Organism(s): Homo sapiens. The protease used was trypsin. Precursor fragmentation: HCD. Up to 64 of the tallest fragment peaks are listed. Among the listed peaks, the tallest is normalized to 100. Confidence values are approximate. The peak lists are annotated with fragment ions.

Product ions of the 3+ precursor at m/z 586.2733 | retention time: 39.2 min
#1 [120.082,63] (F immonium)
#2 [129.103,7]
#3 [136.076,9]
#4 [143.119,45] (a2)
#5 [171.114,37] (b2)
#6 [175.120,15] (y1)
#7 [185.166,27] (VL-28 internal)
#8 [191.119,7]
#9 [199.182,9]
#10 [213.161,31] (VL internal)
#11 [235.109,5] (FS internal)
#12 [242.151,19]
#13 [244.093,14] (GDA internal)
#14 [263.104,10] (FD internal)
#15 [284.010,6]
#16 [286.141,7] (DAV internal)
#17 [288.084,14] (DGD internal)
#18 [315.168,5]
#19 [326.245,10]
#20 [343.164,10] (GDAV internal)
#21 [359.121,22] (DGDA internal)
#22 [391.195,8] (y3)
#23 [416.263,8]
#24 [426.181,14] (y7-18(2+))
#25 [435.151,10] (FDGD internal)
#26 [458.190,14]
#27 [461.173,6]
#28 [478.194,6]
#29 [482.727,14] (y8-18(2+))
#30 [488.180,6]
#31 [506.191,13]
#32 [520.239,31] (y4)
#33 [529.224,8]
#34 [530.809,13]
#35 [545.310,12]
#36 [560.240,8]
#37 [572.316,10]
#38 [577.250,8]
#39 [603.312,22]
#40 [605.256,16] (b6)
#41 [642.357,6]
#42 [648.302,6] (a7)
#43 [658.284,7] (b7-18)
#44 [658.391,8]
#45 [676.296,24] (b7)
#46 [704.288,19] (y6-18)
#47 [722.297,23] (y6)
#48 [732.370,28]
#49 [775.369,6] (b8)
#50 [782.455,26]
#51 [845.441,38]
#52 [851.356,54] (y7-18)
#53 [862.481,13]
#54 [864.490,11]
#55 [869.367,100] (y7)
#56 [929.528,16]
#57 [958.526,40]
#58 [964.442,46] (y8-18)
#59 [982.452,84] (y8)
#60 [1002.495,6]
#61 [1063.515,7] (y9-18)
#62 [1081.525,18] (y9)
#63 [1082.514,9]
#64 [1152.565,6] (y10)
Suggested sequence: VAFDGDAVLFSDESER (0.99)
Modified residues: none
Molecular formula: C76H113N19O29
Monoisotopic mass: 1755.7952 Da
Precursor mass error: +1.7 ppm
Matched intensity: 66%
Bonds covered: 9 of 15
Protein: Cytosolic 5'-nucleotidase 1A (NT5C1A, Q9BXI3)
Residues: 208-223
Taxon: Homo sapiens
Observed mass: 1755.798 Da